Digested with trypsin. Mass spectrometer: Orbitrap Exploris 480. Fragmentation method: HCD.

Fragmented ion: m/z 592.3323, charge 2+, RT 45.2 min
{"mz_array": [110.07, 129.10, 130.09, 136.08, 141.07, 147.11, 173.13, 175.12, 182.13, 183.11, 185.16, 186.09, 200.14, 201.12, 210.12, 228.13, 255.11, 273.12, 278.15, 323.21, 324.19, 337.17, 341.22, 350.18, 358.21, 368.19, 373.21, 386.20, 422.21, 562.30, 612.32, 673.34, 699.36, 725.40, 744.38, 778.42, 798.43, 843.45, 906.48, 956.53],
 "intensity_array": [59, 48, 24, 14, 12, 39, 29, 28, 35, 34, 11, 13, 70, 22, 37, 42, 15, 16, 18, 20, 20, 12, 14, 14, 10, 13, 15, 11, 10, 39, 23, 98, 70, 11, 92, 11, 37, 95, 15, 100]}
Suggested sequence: QVIVAPTHYR
Confidence in the match: confident, 99%
Also possible: none in contention
PTMs: none | Monoisotopic mass: 1182.6509 Da | Backbone bonds with an ion: 5 of 9 | Order taken from the database: Q1-V2, P6-Y9
Fragment ions: 110.07 = H immonium, 136.08 = Y immonium, 175.12 = y1, 200.14 = a2, 210.12 = b2-H2O, 228.13 = b2, 323.21 = b3-H2O, 324.19 = b3-NH3, 337.17 = y5++, 341.22 = b3, 673.34 = y5, 744.38 = y6, 843.45 = y7, 956.53 = y8